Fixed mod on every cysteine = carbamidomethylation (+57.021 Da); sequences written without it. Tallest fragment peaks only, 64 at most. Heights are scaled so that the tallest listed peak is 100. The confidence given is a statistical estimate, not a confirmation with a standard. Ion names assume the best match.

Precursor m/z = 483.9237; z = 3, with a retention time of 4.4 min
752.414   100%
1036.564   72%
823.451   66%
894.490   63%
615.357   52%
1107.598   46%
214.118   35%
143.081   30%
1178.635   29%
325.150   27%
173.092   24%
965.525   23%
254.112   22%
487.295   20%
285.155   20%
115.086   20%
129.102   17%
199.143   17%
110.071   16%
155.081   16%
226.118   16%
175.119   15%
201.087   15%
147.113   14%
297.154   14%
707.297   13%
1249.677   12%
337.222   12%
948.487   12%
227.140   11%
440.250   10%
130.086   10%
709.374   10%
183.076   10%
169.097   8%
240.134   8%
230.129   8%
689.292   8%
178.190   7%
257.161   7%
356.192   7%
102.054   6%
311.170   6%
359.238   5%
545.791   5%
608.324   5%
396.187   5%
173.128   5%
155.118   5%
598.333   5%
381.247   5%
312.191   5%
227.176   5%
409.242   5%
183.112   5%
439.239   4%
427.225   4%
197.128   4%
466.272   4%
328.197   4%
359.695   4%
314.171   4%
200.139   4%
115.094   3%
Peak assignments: none
Candidate: none found
Precursor neutral mass: 1448.749 Da

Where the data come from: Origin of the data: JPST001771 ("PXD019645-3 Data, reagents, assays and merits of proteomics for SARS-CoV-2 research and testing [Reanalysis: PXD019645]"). Sample details: material: cells. The protease used was trypsin. What were the spectra measured on? Orbitrap Fusion Lumos.